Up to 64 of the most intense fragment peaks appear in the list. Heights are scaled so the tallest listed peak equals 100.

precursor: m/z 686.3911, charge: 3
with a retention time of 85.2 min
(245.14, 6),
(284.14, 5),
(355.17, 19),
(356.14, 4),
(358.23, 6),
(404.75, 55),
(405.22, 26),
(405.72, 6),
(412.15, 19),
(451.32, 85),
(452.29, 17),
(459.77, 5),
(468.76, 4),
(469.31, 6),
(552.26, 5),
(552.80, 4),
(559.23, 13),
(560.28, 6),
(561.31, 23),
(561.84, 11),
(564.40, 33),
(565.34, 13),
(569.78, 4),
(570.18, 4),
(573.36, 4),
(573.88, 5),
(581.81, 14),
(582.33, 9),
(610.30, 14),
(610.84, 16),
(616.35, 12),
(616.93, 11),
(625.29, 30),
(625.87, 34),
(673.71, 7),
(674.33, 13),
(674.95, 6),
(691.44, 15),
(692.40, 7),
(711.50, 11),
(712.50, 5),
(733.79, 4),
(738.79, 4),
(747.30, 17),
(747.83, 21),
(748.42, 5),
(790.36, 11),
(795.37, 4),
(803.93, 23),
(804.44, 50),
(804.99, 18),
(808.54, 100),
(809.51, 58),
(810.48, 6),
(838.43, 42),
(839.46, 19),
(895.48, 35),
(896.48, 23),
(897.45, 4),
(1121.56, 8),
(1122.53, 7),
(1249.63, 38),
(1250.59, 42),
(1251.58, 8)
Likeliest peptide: (+304.21)-LDGTFGPEQPFIK(+304.21) - almost certain
PTMs: a TMTpro tag on the N-terminus and a TMTpro tag on K13 | Formula: C84[13C]14H151N17[15N]4O26 | Error: +1.2 ppm | Cleavages seen: 8 of 12 | Protein match: Putative secreted alkaline phosphatase (KY5_0421, A0A291Q135) | Location: 462-474 | Measured neutral mass: 2056.151 Da
Assigned peaks: {"451.32": "y1", "564.40": "y2", "711.50": "y3", "808.54": "y4", "404.75": "y4²⁺", "468.76": "y5²⁺", "581.81": "y7²⁺", "610.84": "y8²⁺", "691.44": "b4", "838.43": "b5", "895.48": "b6", "1121.56": "b8", "561.31": "b8²⁺", "1249.63": "b9", "625.29": "b9²⁺", "747.83": "b11²⁺", "803.93": "b12²⁺", "552.26": "b8-H2O²⁺", "616.35": "b9-H2O²⁺", "674.33": "b10²⁺ or b4-NH3", "452.29": "y1 isotope", "565.34": "y2 isotope", "692.40": "b4 isotope", "712.50": "y3 isotope", "809.51": "y4 isotope", "839.46": "b5 isotope", "896.48": "b6 isotope", "1122.53": "b8 isotope"}

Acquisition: Sample: Streptomyces formicae. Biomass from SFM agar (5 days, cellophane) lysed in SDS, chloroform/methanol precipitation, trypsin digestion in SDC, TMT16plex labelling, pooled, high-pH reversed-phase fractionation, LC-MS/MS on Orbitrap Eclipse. Experimental condition: material: whole-cell biomass; medium: SFM agar; time: 5 days growth. Proteolysis: trypsin. The instrument was Orbitrap Eclipse, and the fragmentation method was CID. Expect fragment mass errors of up to 0.5 m/z.